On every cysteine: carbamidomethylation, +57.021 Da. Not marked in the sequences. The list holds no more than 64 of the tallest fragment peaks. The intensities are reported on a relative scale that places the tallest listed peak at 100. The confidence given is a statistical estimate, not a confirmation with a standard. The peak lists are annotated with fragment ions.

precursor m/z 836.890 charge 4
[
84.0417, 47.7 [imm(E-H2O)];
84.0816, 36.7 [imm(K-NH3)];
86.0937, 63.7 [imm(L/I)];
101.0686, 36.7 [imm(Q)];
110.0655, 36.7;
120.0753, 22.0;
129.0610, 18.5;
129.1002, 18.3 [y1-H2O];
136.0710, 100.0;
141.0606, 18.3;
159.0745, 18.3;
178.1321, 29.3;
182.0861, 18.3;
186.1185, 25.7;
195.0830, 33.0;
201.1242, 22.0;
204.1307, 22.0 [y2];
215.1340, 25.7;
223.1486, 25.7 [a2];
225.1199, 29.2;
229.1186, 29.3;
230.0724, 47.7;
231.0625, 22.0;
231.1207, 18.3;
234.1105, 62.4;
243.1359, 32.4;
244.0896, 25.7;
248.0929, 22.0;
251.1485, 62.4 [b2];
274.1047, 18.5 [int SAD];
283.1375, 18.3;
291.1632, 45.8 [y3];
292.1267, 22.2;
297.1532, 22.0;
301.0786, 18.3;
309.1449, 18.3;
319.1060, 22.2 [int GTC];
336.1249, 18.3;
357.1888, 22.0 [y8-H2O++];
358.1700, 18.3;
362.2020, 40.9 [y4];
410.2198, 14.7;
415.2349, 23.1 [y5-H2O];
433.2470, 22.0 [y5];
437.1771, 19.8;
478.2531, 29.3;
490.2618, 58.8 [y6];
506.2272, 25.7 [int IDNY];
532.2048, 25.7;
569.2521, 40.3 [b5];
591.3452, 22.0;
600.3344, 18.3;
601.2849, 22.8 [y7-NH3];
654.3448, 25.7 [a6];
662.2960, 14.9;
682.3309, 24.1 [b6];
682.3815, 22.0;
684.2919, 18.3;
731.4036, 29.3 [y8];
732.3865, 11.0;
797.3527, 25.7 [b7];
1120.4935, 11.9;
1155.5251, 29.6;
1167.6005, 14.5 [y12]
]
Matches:
1) LHGTCIDDQDIEIDNYQFSADYLQGAASGK (confidence 0.85)
PTMs: only the fixed ones
Molecular formula: C143H214N38O53S
Calculated mass: 3343.4939 Da
Matched intensity: 43%
Backbone bonds with an ion: 11 of 29
Measured neutral mass: 3343.531 Da

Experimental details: Proteolytic enzyme: trypsin.